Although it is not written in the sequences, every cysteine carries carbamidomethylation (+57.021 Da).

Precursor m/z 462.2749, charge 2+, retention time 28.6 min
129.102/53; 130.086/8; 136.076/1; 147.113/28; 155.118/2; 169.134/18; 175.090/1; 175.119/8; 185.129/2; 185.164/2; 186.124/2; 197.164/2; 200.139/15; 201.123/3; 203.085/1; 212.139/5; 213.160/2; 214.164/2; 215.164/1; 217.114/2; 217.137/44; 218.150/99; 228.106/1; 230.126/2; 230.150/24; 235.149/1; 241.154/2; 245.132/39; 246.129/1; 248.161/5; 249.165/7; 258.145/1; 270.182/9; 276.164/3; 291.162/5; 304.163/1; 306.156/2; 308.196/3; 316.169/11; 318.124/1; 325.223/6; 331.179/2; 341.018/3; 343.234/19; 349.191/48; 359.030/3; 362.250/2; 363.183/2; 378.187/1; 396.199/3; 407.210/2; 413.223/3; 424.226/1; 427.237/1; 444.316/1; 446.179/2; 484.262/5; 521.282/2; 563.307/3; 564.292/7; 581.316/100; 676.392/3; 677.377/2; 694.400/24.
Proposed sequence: TKIPAHTR
Confidence: very high
Mass error: +0.4 ppm
Matched intensity: 33%
Backbone bonds with an ion: 6 of 7
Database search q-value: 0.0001
Protein: Target of rapamycin complex subunit LST8 (MLST8, Q9BVC4)
Protein positions: 214-221
Observed mass: 922.535 Da
Marked peaks:
175.119	y1
276.164	y2
413.223	y3
484.262	y4
581.316	y5
291.162	y5++
694.400	y6
230.150	b2
343.234	b3
396.199	y3-NH3
563.307	y5-H2O
564.292	y5-NH3
676.392	y6-H2O
677.377	y6-NH3
212.139	b2-H2O
325.223	b3-H2O
306.156	internal PAH

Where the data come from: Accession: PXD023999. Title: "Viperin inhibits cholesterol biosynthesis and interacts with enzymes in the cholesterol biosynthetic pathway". The sample under study is from Homo sapiens. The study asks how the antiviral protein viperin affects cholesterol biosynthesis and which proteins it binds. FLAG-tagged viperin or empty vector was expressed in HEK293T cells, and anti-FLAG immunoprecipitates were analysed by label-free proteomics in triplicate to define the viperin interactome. Recorded for this sample: strain: HEK293T; material: cells; genotype: 3x-FLAG-viperin overexpression; treatment: anti-FLAG pull-down; extract: anti-FLAG immunoprecipitation. Enzymatic digestion was performed using trypsin. Instrument: Orbitrap Fusion; fragmentation: HCD.